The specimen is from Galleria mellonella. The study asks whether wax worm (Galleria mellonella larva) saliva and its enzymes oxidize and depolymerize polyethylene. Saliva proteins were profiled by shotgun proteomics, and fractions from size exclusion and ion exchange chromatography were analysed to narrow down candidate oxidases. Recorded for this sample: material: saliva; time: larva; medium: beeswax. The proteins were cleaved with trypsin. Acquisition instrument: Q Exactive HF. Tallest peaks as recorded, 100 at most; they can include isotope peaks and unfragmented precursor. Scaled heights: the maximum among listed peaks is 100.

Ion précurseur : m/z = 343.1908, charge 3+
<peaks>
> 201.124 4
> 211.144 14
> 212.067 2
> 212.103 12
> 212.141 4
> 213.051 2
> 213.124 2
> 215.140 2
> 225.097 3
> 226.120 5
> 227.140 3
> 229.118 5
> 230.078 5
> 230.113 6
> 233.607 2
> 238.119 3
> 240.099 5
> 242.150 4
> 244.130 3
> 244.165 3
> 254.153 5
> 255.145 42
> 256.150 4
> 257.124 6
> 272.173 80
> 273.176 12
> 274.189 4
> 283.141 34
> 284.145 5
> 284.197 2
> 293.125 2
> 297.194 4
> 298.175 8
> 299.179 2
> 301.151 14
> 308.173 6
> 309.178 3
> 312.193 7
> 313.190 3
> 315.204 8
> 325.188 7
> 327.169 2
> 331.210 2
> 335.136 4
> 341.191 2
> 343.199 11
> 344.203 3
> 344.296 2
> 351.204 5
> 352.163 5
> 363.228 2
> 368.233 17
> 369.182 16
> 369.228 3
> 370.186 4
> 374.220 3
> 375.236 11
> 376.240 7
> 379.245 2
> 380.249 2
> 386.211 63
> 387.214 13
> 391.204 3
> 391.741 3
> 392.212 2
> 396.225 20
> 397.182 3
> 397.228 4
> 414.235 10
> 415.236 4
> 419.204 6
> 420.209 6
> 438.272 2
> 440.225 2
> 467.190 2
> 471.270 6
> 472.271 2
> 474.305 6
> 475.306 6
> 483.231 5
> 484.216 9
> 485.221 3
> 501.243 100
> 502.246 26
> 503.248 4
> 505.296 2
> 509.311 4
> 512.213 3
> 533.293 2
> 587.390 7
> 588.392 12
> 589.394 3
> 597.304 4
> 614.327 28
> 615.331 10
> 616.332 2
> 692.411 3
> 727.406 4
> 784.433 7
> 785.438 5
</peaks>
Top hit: AATGLLDNPR (almost certain, 99%)
Precursor mass error: +4.6 ppm
Bonds covered: 6 of 9
Protein: Apolipophorin isoform X1 (LOC113521068, A0A6J1X726)
Precursor neutral mass: 1026.551 Da
Order not shown by the fragments: A1-T3, P9-R10
Assignments: 272.173 is y2 | 386.211 is y3 | 501.243 is y4 | 614.327 is y5 | 727.406 is y6 | 784.433 is y7 | 244.130 is b3 | 301.151 is b4 | 414.235 is b5 | 255.145 is y2-NH3 | 483.231 is y4-H2O | 484.216 is y4-NH3 | 597.304 is y5-NH3 | 226.120 is b3-H2O | 283.141 is b4-H2O | 396.225 is b5-H2O | 509.311 is b6-H2O | 201.124 is int(LD-CO) | 212.103 is int(NP) | 229.118 is int(LD) | 230.078 is int(DN) | 230.113 is int(ATG) | 284.197 is int(GLL) | 343.199 is int(ATGL) | 256.150 is y2-NH3 iso1 | 273.176 is y2 iso1 | 284.145 is b4-H2O iso1 | 344.203 is int(ATGL) iso1 | 387.214 is y3 iso1 | 397.228 is b5-H2O iso1 | 415.236 is b5 iso1 | 485.221 is y4-NH3 iso1 | 502.246 is y4 iso1 | 503.248 is y4 iso2 | 615.331 is y5 iso1 | 616.332 is y5 iso2 | 785.438 is y7 iso1